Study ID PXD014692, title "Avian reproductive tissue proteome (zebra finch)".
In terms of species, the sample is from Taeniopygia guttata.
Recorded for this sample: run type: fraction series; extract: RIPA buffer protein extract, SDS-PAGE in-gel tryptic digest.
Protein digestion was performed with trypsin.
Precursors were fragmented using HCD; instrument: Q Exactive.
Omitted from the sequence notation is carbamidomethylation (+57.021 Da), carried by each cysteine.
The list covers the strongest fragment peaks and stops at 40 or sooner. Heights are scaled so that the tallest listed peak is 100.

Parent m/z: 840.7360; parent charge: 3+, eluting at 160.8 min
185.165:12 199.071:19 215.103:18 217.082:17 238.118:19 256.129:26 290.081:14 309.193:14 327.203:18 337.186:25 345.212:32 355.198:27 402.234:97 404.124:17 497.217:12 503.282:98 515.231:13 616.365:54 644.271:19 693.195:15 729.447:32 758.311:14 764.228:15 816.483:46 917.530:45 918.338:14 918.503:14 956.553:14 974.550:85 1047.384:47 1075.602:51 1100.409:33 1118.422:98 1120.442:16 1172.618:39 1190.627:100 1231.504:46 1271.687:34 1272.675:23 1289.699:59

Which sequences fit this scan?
{"GPTVCEGGCEAIVDTGTSLITGPTK": "99%"}

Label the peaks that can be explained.
int. DT-H2O 199.071; int. VD 215.103; int. DT 217.082; b3-H2O 238.118; b3 256.129; int. CE 290.081; y3-H2O 327.203; b4-H2O 337.186; y3 345.212; b4 355.198; y4 402.234; int. CEGG 404.124; b5-H2O 497.217; y5 503.282; b5 515.231; y6 616.365; b6 644.271; y7 729.447; b8 758.311; y8 816.483; y9 917.530; b9 918.338; y10 974.550; b10 1047.384; y11 1075.602; b11-H2O 1100.409; b11 1118.422; y12-H2O 1172.618; y12 1190.627; b12 1231.504; y13-H2O 1271.687; y13-NH3 1272.675; y13 1289.699

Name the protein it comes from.
Cathepsin D (CTSD, A0A674HIU5), residues 268 to 292.

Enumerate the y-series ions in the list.
y3, y4, y5, y6, y7, y8, y9, y10, y11, y12 and y13.

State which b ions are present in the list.
b3, b4, b5, b6, b8, b9, b10, b11 and b12.

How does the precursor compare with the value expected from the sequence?
We calculate m/z 840.7367, so the error is -0.9 ppm.